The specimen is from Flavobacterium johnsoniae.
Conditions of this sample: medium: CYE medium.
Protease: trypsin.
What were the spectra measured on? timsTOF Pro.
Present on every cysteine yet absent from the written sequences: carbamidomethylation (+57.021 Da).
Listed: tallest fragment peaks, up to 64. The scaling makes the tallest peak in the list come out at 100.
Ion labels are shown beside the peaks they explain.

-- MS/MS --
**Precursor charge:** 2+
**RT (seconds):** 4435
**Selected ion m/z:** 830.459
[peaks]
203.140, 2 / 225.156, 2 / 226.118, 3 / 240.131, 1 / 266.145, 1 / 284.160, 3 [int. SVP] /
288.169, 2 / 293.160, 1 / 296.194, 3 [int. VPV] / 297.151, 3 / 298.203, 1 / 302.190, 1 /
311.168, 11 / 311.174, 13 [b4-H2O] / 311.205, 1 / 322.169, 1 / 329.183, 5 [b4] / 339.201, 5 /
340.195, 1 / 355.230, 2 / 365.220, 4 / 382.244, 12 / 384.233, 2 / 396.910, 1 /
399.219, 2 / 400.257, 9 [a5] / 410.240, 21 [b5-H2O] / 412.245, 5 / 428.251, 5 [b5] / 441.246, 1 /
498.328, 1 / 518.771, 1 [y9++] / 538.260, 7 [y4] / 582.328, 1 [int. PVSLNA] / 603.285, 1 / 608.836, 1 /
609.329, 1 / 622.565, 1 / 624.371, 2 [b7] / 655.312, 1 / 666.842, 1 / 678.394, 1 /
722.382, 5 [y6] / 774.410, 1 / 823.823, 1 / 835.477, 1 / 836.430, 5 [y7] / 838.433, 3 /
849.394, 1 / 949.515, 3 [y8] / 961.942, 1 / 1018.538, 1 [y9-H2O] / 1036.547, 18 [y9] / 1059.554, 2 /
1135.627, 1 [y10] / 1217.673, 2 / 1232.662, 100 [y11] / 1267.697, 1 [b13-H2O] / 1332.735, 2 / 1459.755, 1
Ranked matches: {"GLASVPVSLNAIYAER": "firm"}
Modified residues: none
Molecular formula: C74H122N20O23
Calculated mass: 1658.8992 Da
Matched intensity: 69%
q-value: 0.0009
Protein match: Starch-binding associating with outer membrane (SAMN05444388_101373, A0A1M5GES7)
Protein positions: 441-456
Species: Flavobacterium johnsoniae
Precursor neutral mass: 1658.903 Da
Specificity: one end was not made by the enzyme